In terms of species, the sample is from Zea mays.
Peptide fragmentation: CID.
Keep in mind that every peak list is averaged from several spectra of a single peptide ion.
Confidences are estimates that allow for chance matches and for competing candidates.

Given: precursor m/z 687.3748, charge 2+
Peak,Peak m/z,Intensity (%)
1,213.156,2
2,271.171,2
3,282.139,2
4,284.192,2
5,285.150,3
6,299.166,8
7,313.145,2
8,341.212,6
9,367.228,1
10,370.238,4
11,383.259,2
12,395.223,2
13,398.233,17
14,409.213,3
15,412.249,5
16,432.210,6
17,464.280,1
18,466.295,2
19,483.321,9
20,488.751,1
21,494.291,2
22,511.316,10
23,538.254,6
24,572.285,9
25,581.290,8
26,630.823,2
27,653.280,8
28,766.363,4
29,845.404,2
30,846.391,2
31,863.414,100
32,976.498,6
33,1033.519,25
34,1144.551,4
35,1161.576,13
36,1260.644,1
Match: IVQGLPIDEFSR (confidence 0.99)
Modified residues: none
Elemental formula: C62H100N16O19
Bond coverage: 9 of 11
Protein match: Malate dehydrogenase, cytoplasmic (Q08062)
Position in protein: 299-310
Fragment ions: y7 (863.414), y9 (1033.519), b4 (398.233), y10 (1161.576), b5 (511.316), a5 (483.321), y10-18(2+) (572.285), y5 (653.280), y10(2+) (581.290), int(QGL) (299.166), y8 (976.498), y7(2+) (432.210), y4 (538.254), b3 (341.212), y6 (766.363), y10-17 (1144.551), a4 (370.238), int(VQG) (285.150), y3 (409.213), y7-17 (846.391), y11(2+) (630.823), b2 (213.156), y7-18 (845.404), b5-17 (494.291), y8(2+) (488.751), y11 (1260.644)